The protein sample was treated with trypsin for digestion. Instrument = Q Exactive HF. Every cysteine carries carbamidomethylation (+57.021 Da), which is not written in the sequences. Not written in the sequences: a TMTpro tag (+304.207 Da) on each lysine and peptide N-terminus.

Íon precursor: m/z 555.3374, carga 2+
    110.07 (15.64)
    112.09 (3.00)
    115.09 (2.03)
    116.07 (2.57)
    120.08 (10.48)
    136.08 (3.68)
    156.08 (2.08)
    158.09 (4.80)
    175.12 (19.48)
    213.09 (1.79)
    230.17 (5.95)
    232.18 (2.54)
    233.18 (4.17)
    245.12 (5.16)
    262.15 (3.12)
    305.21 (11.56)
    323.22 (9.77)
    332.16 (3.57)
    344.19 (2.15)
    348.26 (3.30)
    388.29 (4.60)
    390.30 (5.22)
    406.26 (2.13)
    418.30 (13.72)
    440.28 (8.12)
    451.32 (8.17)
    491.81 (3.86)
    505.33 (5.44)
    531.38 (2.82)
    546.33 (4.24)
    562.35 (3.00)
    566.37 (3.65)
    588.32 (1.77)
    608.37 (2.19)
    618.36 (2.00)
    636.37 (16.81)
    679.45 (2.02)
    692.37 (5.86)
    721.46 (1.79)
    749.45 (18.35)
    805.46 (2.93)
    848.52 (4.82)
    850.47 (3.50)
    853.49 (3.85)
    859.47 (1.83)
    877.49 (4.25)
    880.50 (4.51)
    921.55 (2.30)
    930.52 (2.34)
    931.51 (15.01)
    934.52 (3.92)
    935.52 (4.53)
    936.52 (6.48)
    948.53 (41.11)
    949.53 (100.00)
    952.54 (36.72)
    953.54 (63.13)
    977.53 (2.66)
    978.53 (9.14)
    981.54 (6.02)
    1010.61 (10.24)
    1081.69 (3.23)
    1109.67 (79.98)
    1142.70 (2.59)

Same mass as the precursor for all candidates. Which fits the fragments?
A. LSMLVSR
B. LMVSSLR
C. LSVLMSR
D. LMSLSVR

A: LSMLVSR. Tally of matched b and y ions: 8 for A, 3 for B, 6 for C and 5 for D.

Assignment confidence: 99%
Explained peaks:
112.09  imm(R-NH3)
158.09  y(1)-NH3
175.12  y(1)
245.12  y(2)-NH3
262.15  y(2)
305.21  whole tag
344.19  y(3)-NH3
390.30  a(1)
418.30  b(1)
505.33  b(2)
546.33  precursor-H2O++
588.32  y(5)-NH3
608.37  a(3)
618.36  b(3)-H2O
636.37  b(3)
692.37  y(6)
721.46  a(4)
749.45  b(4)
848.52  b(5)
1109.67  precursor